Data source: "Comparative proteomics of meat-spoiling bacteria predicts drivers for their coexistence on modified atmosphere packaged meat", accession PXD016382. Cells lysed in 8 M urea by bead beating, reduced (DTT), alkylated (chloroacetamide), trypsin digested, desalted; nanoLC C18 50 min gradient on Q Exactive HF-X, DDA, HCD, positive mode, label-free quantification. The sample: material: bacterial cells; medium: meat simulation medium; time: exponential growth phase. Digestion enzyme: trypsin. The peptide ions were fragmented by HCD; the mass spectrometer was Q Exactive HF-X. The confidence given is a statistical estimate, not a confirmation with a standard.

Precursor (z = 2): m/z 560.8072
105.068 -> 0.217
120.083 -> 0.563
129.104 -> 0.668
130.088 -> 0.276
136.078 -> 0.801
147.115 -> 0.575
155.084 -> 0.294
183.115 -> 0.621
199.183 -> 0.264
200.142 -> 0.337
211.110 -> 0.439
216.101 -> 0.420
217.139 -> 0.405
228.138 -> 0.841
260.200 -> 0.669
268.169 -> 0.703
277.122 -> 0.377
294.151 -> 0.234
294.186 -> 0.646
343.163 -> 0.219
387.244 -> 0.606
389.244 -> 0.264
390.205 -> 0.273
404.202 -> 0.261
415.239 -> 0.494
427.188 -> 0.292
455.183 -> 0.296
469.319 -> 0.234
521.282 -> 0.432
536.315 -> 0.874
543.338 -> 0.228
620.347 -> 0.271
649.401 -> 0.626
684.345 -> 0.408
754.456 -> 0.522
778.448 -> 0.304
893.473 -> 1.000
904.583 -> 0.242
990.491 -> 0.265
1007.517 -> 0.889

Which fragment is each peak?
[(120.083, "immonium F"), (129.104, "y1-H2O"), (130.088, "y1-NH3"), (147.115, "y1"), (200.142, "a2"), (211.110, "b2-NH3"), (228.138, "b2"), (260.200, "y2"), (277.122, "internal-FE"), (343.163, "b3"), (389.244, "y3"), (390.205, "internal-EIF"), (455.183, "b4-NH3"), (536.315, "y4"), (649.401, "y5"), (778.448, "y6"), (893.473, "y7"), (990.491, "y8-NH3"), (1007.517, "y8")]

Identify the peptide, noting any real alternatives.
1. LNDEIFELK	0.99
Probable second peptide in the scan: KLNILDGPFYVQM[Oxidation]K (3+, m/z 561.31): y2 294.151, b4 469.319, y4 521.282, y5 684.345, b7 754.456